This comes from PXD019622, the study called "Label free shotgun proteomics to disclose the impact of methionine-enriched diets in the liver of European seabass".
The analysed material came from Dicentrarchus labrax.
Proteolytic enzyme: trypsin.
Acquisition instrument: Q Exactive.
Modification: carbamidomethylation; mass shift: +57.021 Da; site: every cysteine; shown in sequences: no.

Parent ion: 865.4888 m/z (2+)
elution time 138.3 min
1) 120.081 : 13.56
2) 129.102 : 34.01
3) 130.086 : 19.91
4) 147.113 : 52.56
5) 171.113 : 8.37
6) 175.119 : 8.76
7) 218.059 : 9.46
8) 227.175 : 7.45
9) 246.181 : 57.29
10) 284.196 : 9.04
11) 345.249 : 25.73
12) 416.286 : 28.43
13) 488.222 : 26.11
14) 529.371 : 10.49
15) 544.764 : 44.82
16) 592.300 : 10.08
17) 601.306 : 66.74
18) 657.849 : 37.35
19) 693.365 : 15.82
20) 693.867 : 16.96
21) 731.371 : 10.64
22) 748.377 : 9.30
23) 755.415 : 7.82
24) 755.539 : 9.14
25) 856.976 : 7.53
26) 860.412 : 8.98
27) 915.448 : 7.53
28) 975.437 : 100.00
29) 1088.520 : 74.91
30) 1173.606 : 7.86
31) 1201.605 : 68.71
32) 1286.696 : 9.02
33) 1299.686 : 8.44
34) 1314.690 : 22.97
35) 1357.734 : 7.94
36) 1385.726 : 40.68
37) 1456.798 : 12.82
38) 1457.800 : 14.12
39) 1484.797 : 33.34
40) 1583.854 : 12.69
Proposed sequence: RETSGSLEDLLLAVVK
Match confidence: 99%
Other contenders: -
Mods: none | Calculated mass: 1728.9622 Da | Error: +0.5 ppm | Share of listed intensity explained: 93% | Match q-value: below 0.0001 | Organism: Dicentrarchus labrax | Neutral mass: 1728.963 Da
Fragment ions:
y1	147.11
y2	246.18
y3	345.25
y4	416.29
y5	529.37
y7	755.54
b7	731.37
b8	860.41
b9	975.44
b9^2+	488.22
b10	1088.52
b10^2+	544.76
b11	1201.61
b11^2+	601.31
b12	1314.69
b12^2+	657.85
b13	1385.73
b13^2+	693.37
b14	1484.80
b15	1583.85
y1-H2O	129.10
y1-NH3	130.09
b11-H2O^2+	592.30
a11	1173.61
a12	1286.70
a13	1357.73
a14	1456.80
p-NH3^2+	856.98
int AV	171.11
int LL	227.18
int LAV	284.20
b13^2+ isotope	693.87
a14 isotope	1457.80